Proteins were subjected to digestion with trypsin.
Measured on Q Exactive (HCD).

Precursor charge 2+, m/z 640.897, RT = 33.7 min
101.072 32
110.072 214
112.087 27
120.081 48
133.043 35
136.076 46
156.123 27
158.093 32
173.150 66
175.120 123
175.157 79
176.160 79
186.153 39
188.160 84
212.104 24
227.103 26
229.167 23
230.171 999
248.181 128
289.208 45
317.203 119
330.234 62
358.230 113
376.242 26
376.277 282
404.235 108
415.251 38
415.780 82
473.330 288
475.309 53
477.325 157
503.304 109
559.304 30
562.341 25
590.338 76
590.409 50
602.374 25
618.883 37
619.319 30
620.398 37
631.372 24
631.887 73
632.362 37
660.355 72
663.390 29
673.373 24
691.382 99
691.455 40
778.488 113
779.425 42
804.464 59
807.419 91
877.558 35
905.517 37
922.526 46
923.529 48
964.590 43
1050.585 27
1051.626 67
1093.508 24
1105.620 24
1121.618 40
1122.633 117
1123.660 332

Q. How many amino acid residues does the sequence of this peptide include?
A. A total of 8 residues.

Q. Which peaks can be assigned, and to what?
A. 230.171 intact tag | 376.277 y1 | 477.325 y2 | 317.203 b1 | 778.488 y5 | 503.304 b3 | 404.235 b2 | 691.382 b5 | 590.338 b4 | 631.887 parent-H2O^2 | 804.464 b6 | 475.309 a3 | 590.409 y3 | 289.208 a1 | 964.590 y7 | 691.455 y4 | 905.517 b7 | 877.558 y6 | 663.390 a5 | 376.242 a2 | 562.341 a4 | 673.373 b5-H2O

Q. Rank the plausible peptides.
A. [TMT6plex]-SSVSTITK[TMT6plex] (confidence 99%)

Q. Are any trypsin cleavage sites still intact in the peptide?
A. No missed cleavages.